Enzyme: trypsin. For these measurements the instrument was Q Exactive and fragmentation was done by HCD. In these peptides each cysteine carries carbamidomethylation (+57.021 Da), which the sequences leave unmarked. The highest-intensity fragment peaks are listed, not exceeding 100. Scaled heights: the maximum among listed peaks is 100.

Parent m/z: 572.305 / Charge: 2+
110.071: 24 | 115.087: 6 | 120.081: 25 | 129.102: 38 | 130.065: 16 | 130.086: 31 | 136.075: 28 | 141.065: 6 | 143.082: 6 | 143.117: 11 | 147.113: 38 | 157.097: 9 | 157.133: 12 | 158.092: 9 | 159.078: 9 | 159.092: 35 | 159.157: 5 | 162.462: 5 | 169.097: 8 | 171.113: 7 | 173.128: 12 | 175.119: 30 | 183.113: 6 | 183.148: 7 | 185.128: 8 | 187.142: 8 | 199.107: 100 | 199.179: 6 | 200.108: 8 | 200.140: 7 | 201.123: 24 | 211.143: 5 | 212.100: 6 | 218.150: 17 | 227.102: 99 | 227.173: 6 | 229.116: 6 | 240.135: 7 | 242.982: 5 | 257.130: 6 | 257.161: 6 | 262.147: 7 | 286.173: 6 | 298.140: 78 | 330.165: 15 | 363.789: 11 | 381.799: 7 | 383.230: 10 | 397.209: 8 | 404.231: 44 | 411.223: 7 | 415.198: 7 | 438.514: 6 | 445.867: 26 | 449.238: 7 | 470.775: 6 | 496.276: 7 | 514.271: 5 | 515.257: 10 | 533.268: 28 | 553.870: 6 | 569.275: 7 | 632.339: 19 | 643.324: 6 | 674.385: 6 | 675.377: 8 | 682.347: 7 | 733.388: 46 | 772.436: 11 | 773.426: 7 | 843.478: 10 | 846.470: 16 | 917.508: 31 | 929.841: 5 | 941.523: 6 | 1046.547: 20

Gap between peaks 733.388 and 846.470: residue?
The interval measures 113.082 and matches leucine or isoleucine (L/I), residue mass 113.084.

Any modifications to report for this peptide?
No, none to report.

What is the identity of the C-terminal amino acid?
That is lysine (K).

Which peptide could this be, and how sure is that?
PEAITVEWAK
How sure: 99%

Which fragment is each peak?
- y1, 147.113
- y2, 218.150
- y3, 404.231
- y4, 533.268
- y5, 632.339
- y6, 733.388
- y7, 846.470
- y8, 917.508
- y9, 1046.547
- b2, 227.102
- b3, 298.140
- b4, 411.223
- y1-H2O, 129.102
- y1-NH3, 130.086
- y2-H2O, 200.140
- y2-NH3, 201.123
- y4-H2O, 515.257
- a2, 199.107
- a4, 383.230
- int AI-CO, 157.133
- int AI, 185.128
- int VE, 229.116
- int AIT, 286.173
- int TVE, 330.165
- int VEW, 415.198
- Imm-W, 159.092
- a2 13C, 200.108

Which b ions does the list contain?
b2, b3 and b4.